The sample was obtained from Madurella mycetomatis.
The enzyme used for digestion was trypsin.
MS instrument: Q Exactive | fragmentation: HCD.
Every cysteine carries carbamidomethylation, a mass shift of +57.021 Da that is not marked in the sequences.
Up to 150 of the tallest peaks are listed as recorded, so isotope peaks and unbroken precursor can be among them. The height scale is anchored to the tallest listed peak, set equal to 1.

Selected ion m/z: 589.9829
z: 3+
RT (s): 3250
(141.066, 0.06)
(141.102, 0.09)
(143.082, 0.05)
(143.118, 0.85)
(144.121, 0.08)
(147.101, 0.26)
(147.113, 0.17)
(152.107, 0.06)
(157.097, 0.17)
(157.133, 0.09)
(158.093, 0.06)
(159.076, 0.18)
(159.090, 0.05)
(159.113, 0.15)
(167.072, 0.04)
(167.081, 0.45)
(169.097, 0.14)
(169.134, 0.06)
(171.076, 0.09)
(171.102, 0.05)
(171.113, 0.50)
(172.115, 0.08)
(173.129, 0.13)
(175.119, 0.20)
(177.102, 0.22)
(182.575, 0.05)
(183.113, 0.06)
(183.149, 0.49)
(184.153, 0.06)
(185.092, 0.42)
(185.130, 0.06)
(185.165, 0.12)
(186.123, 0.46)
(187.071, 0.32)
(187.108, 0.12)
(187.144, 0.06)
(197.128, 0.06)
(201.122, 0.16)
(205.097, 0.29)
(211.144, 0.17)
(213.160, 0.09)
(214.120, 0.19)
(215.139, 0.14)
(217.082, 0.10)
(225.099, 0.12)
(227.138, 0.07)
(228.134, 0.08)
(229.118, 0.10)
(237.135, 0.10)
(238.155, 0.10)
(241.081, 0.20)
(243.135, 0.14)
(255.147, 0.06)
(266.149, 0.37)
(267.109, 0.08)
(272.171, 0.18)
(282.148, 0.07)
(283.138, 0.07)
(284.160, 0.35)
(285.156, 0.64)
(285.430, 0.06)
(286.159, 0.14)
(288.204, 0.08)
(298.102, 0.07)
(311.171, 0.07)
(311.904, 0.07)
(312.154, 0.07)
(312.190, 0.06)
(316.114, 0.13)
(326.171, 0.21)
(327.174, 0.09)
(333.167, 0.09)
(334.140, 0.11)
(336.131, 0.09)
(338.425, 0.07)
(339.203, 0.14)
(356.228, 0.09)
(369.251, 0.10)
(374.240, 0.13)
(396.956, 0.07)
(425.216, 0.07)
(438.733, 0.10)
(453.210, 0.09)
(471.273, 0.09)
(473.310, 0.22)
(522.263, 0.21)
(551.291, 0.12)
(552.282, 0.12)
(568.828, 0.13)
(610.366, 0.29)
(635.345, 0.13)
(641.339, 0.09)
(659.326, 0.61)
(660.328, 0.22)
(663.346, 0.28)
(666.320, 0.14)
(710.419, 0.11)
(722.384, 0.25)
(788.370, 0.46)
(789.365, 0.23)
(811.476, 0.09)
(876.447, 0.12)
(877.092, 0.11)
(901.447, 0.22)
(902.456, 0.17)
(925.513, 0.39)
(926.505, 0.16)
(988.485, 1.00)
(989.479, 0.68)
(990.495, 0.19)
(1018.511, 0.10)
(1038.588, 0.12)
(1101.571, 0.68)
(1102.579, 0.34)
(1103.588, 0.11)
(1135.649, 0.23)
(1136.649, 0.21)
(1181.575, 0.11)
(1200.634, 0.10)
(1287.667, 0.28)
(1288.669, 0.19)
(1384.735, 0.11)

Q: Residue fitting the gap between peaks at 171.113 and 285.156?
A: The gap equals 114.043 and corresponds to asparagine (N), which has a residue mass of 114.043.

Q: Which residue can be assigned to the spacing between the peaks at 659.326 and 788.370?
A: A difference of 129.044 is observed; it matches glutamate (E), residue mass 129.043.

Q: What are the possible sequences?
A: {"GLNVPSVISLEHSYPR": 0.99}

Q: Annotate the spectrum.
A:
175.119 y_1
272.171 y_2
522.263 y_4
659.326 y_5
788.370 y_6
901.447 y_7
988.485 y_8
1101.571 y_9
551.291 y_9++
1200.634 y_10
1287.667 y_11
1384.735 y_12
171.113 b_2
285.156 b_3
158.093 y_1-NH3
255.147 y_2-NH3
143.118 a_2
266.149 internal-VPS-H2O
284.160 internal-VPS
311.171 internal-NVP
144.121 a_2 iso1
172.115 b_2 iso1
286.159 b_3 iso1
660.328 y_5 iso1
902.456 y_7 iso1
989.479 y_8 iso1
1102.579 y_9 iso1
1103.588 y_9 iso2
1288.669 y_11 iso1

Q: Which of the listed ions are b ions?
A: b2 and b3.

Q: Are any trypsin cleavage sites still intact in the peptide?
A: Count: 0.

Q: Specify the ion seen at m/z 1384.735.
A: m/z 1384.735 is identified as y_12, representing the last 12 residues (PSVISLEHSYPR), charge 1+.